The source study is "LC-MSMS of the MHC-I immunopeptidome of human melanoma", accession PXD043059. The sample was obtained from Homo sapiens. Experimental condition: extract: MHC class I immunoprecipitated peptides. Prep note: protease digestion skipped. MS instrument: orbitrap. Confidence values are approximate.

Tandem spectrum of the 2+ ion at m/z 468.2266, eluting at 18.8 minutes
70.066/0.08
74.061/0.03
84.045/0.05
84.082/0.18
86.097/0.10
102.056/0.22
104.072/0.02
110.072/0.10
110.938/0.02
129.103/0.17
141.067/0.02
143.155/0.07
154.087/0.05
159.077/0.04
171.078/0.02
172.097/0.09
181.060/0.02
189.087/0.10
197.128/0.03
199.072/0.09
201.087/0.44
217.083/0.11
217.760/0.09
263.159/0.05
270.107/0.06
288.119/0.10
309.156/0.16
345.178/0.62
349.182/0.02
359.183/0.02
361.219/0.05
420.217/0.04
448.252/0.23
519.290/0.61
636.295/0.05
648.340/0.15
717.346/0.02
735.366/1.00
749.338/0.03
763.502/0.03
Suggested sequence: AESEASSRV, almost certain
PTMs: none
Monoisotopic mass: 934.4356 Da
Matched intensity: 62%
Observed mass: 934.439 Da
Marked peaks:
y7 735.37
y5 519.29
b2 201.09
y4 448.25
imm(E) 102.06
y6 648.34
int. ES 217.08
int. ES-CO 189.09
b3 288.12
int. ES-H2O 199.07
b3-H2O 270.11
y3 361.22
imm(E-H2O) 84.05
int. AS 159.08
y7-H2O 717.35
int. AS-H2O 141.07
y7-H2O++ 359.18